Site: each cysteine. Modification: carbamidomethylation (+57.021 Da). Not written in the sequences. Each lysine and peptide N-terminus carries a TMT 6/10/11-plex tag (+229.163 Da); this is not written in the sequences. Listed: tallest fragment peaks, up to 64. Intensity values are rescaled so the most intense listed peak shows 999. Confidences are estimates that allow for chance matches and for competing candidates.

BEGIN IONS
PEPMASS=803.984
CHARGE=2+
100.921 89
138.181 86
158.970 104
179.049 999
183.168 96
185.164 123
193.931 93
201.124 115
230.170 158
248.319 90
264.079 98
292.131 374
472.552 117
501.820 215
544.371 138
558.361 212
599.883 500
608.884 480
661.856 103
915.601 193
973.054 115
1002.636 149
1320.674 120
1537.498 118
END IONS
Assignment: KITNSLTVLC, probability 99%
Modified residues: only the fixed ones
Formula: C65[13C]8H129N15[15N]2O20S
Calculated monoisotopic mass: 1605.9530 Da
Share of listed intensity explained: 69%
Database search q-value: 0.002
Protein's organism: Homo sapiens
Precursor neutral mass: 1605.953 Da
What each peak is: 179.049 y1; 201.124 internal SL; 230.170 cleaved tag; 292.131 y2; 501.820 b5^2+; 558.361 b6^2+; 599.883 b7-18^2+; 608.884 b7^2+; 915.601 b4; 1002.636 b5

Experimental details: The analysed material came from Homo sapiens. Conditions of this sample: material: lysate mix of HEK293, K-562, HepG2 cells and placenta; method: kinobeads pull-down, TMT labelled. Enzyme used for proteolysis: trypsin.